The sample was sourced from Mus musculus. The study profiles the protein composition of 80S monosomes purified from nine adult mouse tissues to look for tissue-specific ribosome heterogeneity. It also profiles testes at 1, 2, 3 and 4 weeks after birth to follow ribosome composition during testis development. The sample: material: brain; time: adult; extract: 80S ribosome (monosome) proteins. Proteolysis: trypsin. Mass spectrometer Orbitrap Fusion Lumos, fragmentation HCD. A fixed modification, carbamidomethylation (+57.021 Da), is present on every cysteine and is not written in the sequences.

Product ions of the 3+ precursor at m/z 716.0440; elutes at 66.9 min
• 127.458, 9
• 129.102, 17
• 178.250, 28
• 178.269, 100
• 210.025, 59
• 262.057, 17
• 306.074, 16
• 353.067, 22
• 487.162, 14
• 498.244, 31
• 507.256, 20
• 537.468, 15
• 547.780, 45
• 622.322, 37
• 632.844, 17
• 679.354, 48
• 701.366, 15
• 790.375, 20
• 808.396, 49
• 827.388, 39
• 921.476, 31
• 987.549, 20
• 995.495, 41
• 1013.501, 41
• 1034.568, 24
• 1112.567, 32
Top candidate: [Carbamyl]-NSDRTPLVSVLLEGPPHSGK
Estimated confidence: low
Measured neutral mass: 2145.110 Da
Ion assignments: 622.322 -> y6, 679.354 -> y7, 808.396 -> y8, 921.476 -> y9, 1034.568 -> y10, 827.388 -> b7, 1013.501 -> b9, 507.256 -> b9^2, 1112.567 -> b10, 129.102 -> y1-H2O, 790.375 -> y8-H2O, 995.495 -> b9-H2O, 498.244 -> b9-H2O^2, 547.780 -> b10-H2O^2